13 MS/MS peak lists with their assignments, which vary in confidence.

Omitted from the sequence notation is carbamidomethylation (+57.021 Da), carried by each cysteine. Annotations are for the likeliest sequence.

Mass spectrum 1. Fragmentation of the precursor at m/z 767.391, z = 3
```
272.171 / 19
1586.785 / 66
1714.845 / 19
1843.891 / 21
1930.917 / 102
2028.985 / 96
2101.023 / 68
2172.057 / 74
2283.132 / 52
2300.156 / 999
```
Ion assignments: 272.17 is y2 +PR, 1586.79 is y15, 1714.85 is y16 +Q, 1843.89 is y17 +E, 1930.92 is y18 +S, 2101.02 is y20 +AV, 2172.06 is y21 +A, 2028.99 is b20, 2300.16 is p
Top candidate: KAAVSEQPQTTGGSQATTREPR [90%]
PTMs: none; Molecular formula: C93H158N32O36; Matched intensity: 97%; Bonds covered: 7 of 21

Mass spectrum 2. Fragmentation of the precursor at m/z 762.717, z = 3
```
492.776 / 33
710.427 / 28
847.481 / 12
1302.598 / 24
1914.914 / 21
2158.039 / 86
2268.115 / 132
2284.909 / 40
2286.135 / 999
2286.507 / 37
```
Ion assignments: 710.43 is y6, 847.48 is y7 +H, 492.78 is y8²⁺ +H, 1914.91 is y16, 2158.04 is y19 +SGV, 1302.60 is b12, 2286.14 is p
Top candidate: KSGVTDHYALDDHHALHLTR [90%]
PTMs: none; Molecular formula: C99H152N32O31; Matched intensity: 85%; Bonds covered: 5 of 19

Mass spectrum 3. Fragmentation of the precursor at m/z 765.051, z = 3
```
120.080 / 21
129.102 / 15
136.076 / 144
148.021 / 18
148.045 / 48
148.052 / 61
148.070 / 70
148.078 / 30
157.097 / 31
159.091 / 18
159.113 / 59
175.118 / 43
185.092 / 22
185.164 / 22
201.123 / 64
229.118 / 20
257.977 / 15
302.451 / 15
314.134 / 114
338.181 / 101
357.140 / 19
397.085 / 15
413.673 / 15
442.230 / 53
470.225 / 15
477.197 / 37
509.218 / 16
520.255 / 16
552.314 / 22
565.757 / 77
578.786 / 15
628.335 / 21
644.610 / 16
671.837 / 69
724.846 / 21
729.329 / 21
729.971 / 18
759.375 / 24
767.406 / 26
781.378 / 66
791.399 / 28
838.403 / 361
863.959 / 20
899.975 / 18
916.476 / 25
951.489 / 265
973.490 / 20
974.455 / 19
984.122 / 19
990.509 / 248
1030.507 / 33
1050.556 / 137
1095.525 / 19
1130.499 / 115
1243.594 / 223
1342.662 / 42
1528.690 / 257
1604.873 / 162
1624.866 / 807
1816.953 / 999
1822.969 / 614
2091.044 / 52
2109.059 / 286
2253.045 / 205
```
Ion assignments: 175.12 is y1 +R, 338.18 is y2 +Y, 552.31 is y4 +IT, 781.38 is y6 +ND, 838.40 is y7 +G, 951.49 is y8 +I, 1050.56 is y9 +V, 1604.87 is y14, 1816.95 is y16 +PD, 990.51 is y17²⁺ +Y, 2109.06 is y18 +E, 185.09 is b2 +SP, 314.13 is b3 +E, 477.20 is b4 +Y, 509.22 is b9²⁺, 1130.50 is b10 +I, 565.76 is b10²⁺, 1243.59 is b11 +I, 1342.66 is b12 +V, 671.84 is b12²⁺, 899.98 is y16-H2O²⁺, 2091.04 is y18-H2O, 157.10 is a2, 759.38 is p-NH3³⁺, 201.12 is internal-DI-CO, 229.12 is internal-DI, 136.08 is imm Y
Top candidate: SPEYPDGRDIIVIGNDITYR [99%]
PTMs: none; Molecular formula: C101H157N27O34; Matched intensity: 58%; Bonds covered: 13 of 19

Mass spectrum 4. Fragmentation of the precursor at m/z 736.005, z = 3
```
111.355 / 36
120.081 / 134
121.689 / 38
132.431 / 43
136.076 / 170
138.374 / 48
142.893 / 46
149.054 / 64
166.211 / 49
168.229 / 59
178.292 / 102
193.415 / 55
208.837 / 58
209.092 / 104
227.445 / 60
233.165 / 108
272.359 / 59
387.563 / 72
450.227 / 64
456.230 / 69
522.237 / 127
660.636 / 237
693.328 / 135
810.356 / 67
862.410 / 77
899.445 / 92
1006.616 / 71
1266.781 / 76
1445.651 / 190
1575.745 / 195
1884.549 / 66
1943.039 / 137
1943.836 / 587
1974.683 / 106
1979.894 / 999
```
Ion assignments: 456.23 is y4, 899.45 is y9, 450.23 is y9²⁺, 1575.75 is y14, 1979.89 is y17 +PCF, 660.64 is y17³⁺, 209.09 is b2-H2O, 120.08 is imm F
Top candidate: EPPCFLQCFQGGMVVHSGR [60%]; else something unlisted [40%]

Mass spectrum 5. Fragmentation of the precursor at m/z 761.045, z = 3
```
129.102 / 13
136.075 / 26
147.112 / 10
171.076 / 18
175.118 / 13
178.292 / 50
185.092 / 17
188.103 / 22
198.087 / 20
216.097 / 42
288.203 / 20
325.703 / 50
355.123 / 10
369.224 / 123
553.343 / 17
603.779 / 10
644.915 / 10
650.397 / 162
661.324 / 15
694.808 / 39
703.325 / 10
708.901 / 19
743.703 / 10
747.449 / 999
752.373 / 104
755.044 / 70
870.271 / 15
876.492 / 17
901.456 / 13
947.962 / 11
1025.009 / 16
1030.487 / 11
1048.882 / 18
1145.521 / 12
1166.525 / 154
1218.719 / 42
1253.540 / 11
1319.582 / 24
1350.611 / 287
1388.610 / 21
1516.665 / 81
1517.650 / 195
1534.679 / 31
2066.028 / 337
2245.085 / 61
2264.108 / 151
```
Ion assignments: 175.12 is y1 +R, 369.22 is y3 +PP, 553.34 is y5 +AL, 650.40 is y6 +P, 325.70 is y6²⁺, 747.45 is y7 +P, 876.49 is y8 +E, 2066.03 is y18, 216.10 is b2 +QS, 703.33 is b12²⁺, 1534.68 is b13 +E, 1025.01 is y18-NH3²⁺, 198.09 is b2-H2O, 901.46 is b8-NH3, 1030.49 is b9-NH3, 1145.52 is b10-NH3, 1388.61 is b12-NH3, 694.81 is b12-NH3²⁺, 1516.67 is b13-H2O, 1517.65 is b13-NH3, 188.10 is a2, 755.04 is p-H2O³⁺, 185.09 is internal-SP
Top candidate: QSPLQNHLEDNEEPPALPPR [90%]
PTMs: none; Molecular formula: C98H153N29O34; Matched intensity: 68%; Bonds covered: 7 of 19

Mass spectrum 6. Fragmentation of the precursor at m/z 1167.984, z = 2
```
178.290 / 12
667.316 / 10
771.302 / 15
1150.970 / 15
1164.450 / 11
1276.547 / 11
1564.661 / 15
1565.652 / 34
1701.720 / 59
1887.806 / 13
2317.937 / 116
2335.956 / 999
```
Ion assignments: 667.32 is y6, 1276.55 is y12, 1564.66 is y16, 1701.72 is y17 +H, 771.30 is b7
Top candidate: [-17.0265]-QSSYGQHGSGSSQSSGYGQYGSR [60%]; else something unlisted [40%]

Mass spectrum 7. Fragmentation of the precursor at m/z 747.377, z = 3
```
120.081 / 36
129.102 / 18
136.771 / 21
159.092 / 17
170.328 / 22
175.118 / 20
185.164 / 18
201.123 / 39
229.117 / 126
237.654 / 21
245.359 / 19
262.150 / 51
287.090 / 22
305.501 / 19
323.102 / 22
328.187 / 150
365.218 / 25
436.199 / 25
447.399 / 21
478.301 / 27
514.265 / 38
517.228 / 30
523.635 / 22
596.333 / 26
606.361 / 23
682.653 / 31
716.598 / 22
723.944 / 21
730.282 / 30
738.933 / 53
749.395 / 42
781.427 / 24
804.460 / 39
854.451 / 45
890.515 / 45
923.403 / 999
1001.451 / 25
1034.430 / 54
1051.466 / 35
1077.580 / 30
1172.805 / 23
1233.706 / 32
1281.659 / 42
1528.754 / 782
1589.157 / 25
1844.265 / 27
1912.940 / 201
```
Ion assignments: 175.12 is y1 +R, 436.20 is y3 +TC, 923.40 is y7, 1051.47 is y8 +Q, 1528.75 is y13, 1912.94 is y16 +WPT, 229.12 is b2 +DL, 328.19 is b3 +V, 514.27 is b4 +W, 1034.43 is y8-NH3, 517.23 is y8-H2O²⁺, 201.12 is a2, 365.22 is internal-PPAV, 478.30 is internal-PPAVL, 606.36 is internal-PPAVLQ, 120.08 is imm F, 159.09 is imm W
Top candidate: DLVWPTPPAVLQPFQDTCR [90%]
PTMs: only the fixed ones; Molecular formula: C102H154N26O29S; Matched intensity: 75%; Bonds covered: 8 of 18

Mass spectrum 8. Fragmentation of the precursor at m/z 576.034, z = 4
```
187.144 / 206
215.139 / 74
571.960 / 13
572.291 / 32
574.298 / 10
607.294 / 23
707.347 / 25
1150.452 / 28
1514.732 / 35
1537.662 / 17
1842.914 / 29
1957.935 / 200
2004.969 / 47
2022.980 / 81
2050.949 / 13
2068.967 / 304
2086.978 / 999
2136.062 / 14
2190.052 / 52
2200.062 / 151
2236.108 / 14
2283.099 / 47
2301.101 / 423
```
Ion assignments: 707.35 is y5, 574.30 is y9²⁺, 1514.73 is y12 +THE, 571.96 is y14³⁺ +AK, 1842.91 is y15 +E, 1957.94 is y16 +D, 2086.98 is y17 +E, 2200.06 is y18 +L, 215.14 is b2 +TL, 2022.98 is y17-CH4SO, 2068.97 is y17-H2O, 2136.06 is y18-CH4SO, 187.14 is a2, 2301.10 is p
Top candidate: TLEDEAKTHEAQIQEM[+15.9949]RQK [90%]
PTMs: oxidation on M16; Molecular formula: C94H157N29O36S; Matched intensity: 90%; Bonds covered: 8 of 18

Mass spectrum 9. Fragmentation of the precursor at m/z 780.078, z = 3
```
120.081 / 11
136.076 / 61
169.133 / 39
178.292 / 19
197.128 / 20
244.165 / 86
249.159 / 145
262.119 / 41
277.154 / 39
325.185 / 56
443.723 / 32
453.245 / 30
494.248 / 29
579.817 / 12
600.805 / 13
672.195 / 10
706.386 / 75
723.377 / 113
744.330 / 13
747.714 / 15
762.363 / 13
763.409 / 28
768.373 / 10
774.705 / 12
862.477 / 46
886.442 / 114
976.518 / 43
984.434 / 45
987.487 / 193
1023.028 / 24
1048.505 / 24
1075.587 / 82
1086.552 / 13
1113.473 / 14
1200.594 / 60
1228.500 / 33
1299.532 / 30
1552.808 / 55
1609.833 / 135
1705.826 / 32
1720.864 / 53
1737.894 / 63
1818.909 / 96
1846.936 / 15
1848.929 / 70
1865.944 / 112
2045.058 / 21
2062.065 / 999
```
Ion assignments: 244.17 is y2 +PK, 723.38 is y7, 886.44 is y8 +Y, 443.72 is y8²⁺, 987.49 is y9 +T, 494.25 is y9²⁺, 1086.55 is y10 +V, 1200.59 is y11 +N, 600.81 is y11²⁺, 1552.81 is y15, 1609.83 is y16 +G, 1737.89 is y17 +Q, 1865.94 is y18 +Q, 2062.07 is y20 +PV, 277.15 is b2 +YI, 1720.86 is y17-NH3, 1848.93 is y18-NH3, 1023.03 is y20-NH3²⁺, 249.16 is a2, 169.13 is internal-PV-CO, 197.13 is internal-PV, 325.19 is internal-PVQ, 453.25 is internal-PVQQ, 136.08 is imm Y
Top candidate: YIPVQQGPVGVNVTYGGDHIPK [99%]
PTMs: none; Molecular formula: C107H164N28O31; Matched intensity: 78%; Bonds covered: 11 of 21

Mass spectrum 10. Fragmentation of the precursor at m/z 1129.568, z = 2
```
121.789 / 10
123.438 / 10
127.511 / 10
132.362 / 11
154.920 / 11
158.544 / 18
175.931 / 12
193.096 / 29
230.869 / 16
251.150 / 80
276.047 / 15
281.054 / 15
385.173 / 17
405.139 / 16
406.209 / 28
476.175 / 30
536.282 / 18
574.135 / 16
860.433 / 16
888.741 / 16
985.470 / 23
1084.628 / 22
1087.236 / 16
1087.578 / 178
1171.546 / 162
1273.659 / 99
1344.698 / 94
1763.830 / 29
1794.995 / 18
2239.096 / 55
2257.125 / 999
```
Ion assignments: 406.21 is y4, 1087.58 is y11, 1273.66 is y12 +W, 1344.70 is y13 +A, 251.15 is b2 +HL, 536.28 is b5 +LGD, 985.47 is b9, 1171.55 is b10 +W
Top candidate: HLLGDTNYAWPTAEIAVMGAK [90%]
PTMs: none; Molecular formula: C102H156N26O30S; Matched intensity: 33%; Bonds covered: 6 of 20

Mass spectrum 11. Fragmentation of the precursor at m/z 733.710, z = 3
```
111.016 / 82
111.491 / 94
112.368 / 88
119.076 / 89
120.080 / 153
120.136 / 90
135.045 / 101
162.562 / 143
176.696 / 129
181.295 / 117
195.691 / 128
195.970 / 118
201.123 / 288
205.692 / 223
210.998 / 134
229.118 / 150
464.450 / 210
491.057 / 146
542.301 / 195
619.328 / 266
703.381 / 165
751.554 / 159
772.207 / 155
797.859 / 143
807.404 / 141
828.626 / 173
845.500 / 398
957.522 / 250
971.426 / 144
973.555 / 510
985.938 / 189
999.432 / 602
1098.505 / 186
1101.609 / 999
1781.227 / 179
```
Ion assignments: 619.33 is y5, 845.50 is y7 +LI, 973.56 is y8 +Q, 1101.61 is y9 +Q, 999.43 is b9, 1098.51 is b10 +V, 542.30 is y9-H2O²⁺, 201.12 is internal-LD-CO, 229.12 is internal-LD
Top candidate: AALDEQENQVQQLIELTEK [90%]
PTMs: none; Molecular formula: C93H155N25O36; Matched intensity: 49%; Bonds covered: 5 of 18

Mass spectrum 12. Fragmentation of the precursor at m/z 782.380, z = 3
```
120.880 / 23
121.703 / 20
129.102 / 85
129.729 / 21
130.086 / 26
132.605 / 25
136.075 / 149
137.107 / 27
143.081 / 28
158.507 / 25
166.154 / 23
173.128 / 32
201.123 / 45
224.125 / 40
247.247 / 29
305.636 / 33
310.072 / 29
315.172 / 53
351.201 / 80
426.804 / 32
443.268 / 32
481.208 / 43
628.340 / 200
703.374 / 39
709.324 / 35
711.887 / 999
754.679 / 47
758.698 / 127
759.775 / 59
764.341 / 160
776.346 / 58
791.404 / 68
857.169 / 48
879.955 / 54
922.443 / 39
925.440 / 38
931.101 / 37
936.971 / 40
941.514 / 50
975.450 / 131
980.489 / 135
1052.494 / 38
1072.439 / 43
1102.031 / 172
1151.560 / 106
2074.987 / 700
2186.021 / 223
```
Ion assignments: 351.20 is y3 +GFK, 1052.49 is y9, 1151.56 is y10 +V, 709.32 is y12²⁺ +HE, 936.97 is y16²⁺, 980.49 is y17²⁺ +S, 2074.99 is y18 +D, 1102.03 is y19²⁺ +Q, 758.70 is y20³⁺ +A, 143.08 is b2 +AA, 129.10 is y1-H2O, 130.09 is y1-NH3, 791.40 is y7-H2O, 2186.02 is y19-NH3, 481.21 is internal-HEVD
Top candidate: AAQDSDLVKHEVDQELTDGFK [90%]
PTMs: none; Molecular formula: C100H157N27O38; Matched intensity: 42%; Bonds covered: 9 of 20

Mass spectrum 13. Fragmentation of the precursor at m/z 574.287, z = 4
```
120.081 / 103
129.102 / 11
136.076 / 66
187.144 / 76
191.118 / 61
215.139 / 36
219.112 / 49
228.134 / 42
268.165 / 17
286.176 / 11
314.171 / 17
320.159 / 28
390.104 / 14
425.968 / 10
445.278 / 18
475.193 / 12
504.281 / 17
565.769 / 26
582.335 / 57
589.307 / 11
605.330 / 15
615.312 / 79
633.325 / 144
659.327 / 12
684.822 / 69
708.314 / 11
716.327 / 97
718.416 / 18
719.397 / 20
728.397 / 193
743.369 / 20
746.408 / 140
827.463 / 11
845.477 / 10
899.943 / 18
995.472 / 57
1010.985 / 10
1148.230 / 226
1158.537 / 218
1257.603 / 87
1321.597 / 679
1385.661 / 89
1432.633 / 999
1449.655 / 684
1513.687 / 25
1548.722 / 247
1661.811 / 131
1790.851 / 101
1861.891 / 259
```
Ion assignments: 445.28 is y4, 582.34 is y5 +H, 719.40 is y6 +H, 995.47 is y8 +M[+15.9949]E, 1158.54 is y9 +Y, 1321.60 is y10 +Y, 1449.66 is y11 +Q, 1548.72 is y12 +V, 1661.81 is y13 +L, 1790.85 is y14 +E, 1861.89 is y15 +A, 219.11 is b2 +FA, 320.16 is b3 +T, 504.28 is b5 +LA, 633.33 is b6 +E, 746.41 is b7 +L, 845.48 is b8 +V, 129.10 is y1-H2O, 1257.60 is y10-CH4SO, 1385.66 is y11-CH4SO, 1432.63 is y11-NH3, 716.33 is y11-H2O²⁺, 615.31 is b6-H2O, 728.40 is b7-H2O, 827.46 is b8-H2O, 191.12 is a2, 605.33 is a6, 718.42 is a7, 187.14 is internal-TL-CO, 215.14 is internal-TL, 228.13 is internal-VQ, 268.17 is internal-ATL-H2O, 286.18 is internal-ATL, 314.17 is internal-LAE, 120.08 is imm F, 136.08 is imm Y
Top candidate: FATLAELVQYYM[+15.9949]EHHGQLK [99%]
PTMs: oxidation on M12; Molecular formula: C105H156N26O30S; Matched intensity: 91%; Bonds covered: 13 of 18

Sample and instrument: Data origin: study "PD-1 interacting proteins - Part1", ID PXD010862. Species: Mus musculus. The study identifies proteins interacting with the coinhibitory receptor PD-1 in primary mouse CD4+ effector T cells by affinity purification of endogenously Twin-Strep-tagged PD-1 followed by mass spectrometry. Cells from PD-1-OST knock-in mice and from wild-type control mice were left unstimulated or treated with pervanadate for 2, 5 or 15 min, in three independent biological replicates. The protease used was trypsin. The spectra were recorded on Orbitrap Fusion Lumos. Multiply charged fragments may be listed at their singly charged m/z, since the data were charge-deconvoluted.